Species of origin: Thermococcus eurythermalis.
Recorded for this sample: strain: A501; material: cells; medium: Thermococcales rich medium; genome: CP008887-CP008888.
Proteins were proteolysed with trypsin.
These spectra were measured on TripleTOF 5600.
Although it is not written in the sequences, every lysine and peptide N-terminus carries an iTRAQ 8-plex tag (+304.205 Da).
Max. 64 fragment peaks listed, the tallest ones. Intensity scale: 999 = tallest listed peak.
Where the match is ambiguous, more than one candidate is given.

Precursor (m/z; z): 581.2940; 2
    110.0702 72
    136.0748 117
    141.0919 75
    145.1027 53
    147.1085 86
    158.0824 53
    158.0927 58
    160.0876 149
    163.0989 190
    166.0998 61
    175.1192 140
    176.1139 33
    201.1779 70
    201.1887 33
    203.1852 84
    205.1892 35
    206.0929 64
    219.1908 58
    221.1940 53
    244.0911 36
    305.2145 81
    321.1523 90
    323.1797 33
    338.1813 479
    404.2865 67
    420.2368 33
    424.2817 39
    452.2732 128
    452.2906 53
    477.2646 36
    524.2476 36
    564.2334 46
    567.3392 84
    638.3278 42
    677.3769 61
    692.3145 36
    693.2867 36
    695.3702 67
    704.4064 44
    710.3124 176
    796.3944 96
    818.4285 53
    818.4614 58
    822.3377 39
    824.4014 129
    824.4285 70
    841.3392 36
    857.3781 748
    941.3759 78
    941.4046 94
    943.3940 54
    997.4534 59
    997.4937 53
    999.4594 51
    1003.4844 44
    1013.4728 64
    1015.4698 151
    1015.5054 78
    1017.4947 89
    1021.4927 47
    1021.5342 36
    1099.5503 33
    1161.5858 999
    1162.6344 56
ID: FEGGEYR 0.99
Chemical formula: C45[13C]7H76N13[15N]O16; Calculated mass: 1160.5769 Da; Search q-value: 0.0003; Organism: Thermococcus eurythermalis; Neutral mass: 1160.573 Da; Order not fixed by the main ion series: E2-G3
Peak identities: 136.07 imm. Y; 158.09 y1-NH3; 175.12 y1; 244.09 internal EGG; 305.21 intact tag; 321.15 y2-NH3; 338.18 y2; 424.28 a1; 452.27 b1; 524.25 y4; 564.23 y5-NH3; 693.29 y6-NH3; 695.37 b4; 710.31 y6; 824.40 b5; 1161.59 prec